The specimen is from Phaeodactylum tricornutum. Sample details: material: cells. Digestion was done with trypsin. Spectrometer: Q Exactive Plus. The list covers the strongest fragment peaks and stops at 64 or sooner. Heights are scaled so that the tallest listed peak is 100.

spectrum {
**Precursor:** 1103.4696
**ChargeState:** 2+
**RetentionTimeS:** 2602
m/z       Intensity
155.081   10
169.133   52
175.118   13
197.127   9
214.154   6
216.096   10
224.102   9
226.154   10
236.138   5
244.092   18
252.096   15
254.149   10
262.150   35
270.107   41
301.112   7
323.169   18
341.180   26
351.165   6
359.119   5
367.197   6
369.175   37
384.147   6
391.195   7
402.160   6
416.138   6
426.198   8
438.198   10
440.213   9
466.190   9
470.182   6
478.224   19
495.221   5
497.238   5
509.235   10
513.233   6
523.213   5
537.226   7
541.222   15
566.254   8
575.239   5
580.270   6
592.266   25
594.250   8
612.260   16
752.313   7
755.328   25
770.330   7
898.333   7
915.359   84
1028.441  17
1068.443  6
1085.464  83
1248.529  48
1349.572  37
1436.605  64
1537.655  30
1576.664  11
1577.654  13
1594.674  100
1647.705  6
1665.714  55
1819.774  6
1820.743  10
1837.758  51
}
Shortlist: {"DGPVD[+57.0215]AGTSTYGIC[+57.0215]YNSESR": "high, 90%"}
PTMs: carbamidomethylation on D5 and carbamidomethylation on C14
Calculated monoisotopic mass: 2204.9280 Da
Precursor mass error: -1.5 ppm
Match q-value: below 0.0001
From protein: Iron starvation induced protein (ISIP2B, B7G9B1)
Organism: Phaeodactylum tricornutum
Residues whose order the peaks leave open: D1-P3
Fragment ions: y1 at 175.118; y2 at 262.150; y3 at 391.195; y4 at 478.224; y5 at 592.266; y6 at 755.328; y7 at 915.359; y8 at 1028.441; y9 at 1085.464; y10 at 1248.529; y11 at 1349.572; y12 at 1436.605; y13 at 1537.655; y14 at 1594.674; y15 at 1665.714; y16 at 1837.758; b3 at 270.107; b4 at 369.175; b5 at 541.222; b6 at 612.260; b8 at 770.330; y5-NH3 at 575.239; y7-NH3 at 898.333; y9-NH3 at 1068.443; y14-H2O at 1576.664; y14-NH3 at 1577.654; y15-H2O at 1647.705; y16-NH3 at 1820.743; b3-H2O at 252.096; b4-H2O at 351.165; b5-H2O at 523.213; b6-H2O at 594.250; b8-H2O at 752.313; a4 at 341.180; internal-GP at 155.081; internal-PV-CO at 169.133; internal-PV at 197.127; internal-D[+57.0215]A-CO at 216.096; internal-D[+57.0215]A at 244.092; internal-GPV at 254.149; internal-D[+57.0215]AG at 301.112; internal-D[+57.0215]AGT at 402.160; internal-GPVD[+57.0215] at 426.198; internal-PVD[+57.0215]A at 440.213